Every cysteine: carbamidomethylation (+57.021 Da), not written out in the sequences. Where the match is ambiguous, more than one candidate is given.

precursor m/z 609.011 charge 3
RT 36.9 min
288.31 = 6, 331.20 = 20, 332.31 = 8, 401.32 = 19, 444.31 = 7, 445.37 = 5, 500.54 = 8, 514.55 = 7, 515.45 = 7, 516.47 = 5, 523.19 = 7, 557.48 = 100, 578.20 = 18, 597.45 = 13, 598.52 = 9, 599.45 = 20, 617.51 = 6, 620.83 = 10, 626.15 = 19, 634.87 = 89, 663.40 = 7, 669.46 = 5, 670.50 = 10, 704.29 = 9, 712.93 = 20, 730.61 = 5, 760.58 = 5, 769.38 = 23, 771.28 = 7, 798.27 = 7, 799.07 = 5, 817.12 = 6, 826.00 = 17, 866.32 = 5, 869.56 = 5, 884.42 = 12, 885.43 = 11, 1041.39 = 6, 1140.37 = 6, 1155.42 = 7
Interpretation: KLLDQAEAGDNIGVLLR
Confidence in the match: 99%
Also possible: -
Mods: none; Chemical formula: C79H137N23O26; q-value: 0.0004; Protein match: Elongation factor Tu (tuf, A0A136WDQ3); Location: 267-283
Explained peaks: 288.31 -> y2 | 401.32 -> y3 | 500.54 -> y4 | 514.55 -> y10²⁺ | 557.48 -> y5 | 578.20 -> b11²⁺ | 626.15 -> b12-H2O²⁺ | 634.87 -> b12²⁺ | 663.40 -> b13²⁺ | 669.46 -> b6 | 670.50 -> y6 | 704.29 -> b14-H2O²⁺ or b14-NH3²⁺ | 712.93 -> b14²⁺ | 760.58 -> b15-H2O²⁺ | 769.38 -> b15²⁺ | 817.12 -> b16-H2O²⁺ | 826.00 -> b16²⁺ | 869.56 -> b8 | 1041.39 -> b10

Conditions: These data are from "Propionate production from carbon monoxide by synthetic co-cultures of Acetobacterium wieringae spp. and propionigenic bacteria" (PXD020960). Organisms in this study: Acetobacterium wieringae and Anaerotignum neopropionicum DSM 3847. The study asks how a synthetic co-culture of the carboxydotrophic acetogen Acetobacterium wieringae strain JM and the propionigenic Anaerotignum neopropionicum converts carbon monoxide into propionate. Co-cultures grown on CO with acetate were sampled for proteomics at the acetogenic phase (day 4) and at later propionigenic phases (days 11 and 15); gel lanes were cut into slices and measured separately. Recorded for this sample: strain: Acetobacterium wieringae strain JM + Anaerotignum neopropionicum DSM 3847; material: cell pellet; treatment: carbon monoxide with 20 mM acetate; medium: basal medium with 1 mM formate, 0.1 g/L yeast extract, 20 mM acetate, CO/N2/CO2 (50:30:20) headspace; time: day 15; extract: SDS lysate, in-gel trypsin digest; fraction: gel slice 2. The peptides result from digestion with trypsin. These are CID spectra acquired on LTQ Orbitrap. Fragments were measured at unit resolution, so match them within 0.5 m/z.